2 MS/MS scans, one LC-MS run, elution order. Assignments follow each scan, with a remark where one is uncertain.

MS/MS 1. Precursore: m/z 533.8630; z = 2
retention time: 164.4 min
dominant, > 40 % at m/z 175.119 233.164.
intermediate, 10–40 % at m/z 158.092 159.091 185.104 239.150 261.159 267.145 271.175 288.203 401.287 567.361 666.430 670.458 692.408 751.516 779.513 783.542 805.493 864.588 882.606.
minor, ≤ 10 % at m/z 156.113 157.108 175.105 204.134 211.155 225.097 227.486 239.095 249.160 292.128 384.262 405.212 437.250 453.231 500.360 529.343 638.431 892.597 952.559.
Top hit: SVRLPLLLR - very low, 35%
Explained peaks: 175.119 y1 | 288.203 y2 | 401.287 y3 | 666.430 b6 | 779.513 b7 | 892.597 b8 | 157.108 y1-18 | 158.092 y1-17 | 271.175 y2-17 | 384.262 y3-17 | 638.431 a6 | 751.516 a7
Probably mixed in: LFLYQILR, 2+, precursor 533.33. Ions: 261.159 b2 | 529.343 y4 | 692.408 y5 | 805.493 y6 | 952.559 y7

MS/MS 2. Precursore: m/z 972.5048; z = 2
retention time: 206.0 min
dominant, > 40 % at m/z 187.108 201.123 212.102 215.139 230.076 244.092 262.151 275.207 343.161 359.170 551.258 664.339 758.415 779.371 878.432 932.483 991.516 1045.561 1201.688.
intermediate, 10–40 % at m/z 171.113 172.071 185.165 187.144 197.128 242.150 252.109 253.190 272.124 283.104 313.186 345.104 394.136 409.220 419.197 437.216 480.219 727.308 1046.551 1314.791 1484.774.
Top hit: none found

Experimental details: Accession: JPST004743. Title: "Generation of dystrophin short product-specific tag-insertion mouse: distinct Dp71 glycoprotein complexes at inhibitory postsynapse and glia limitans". Organism of origin: Mus musculus. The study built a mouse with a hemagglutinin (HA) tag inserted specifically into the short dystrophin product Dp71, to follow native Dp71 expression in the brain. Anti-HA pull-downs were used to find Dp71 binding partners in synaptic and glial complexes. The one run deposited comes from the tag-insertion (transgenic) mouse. Proteins were cut into peptides with trypsin. Which instrument and fragmentation? Q Exactive and HCD.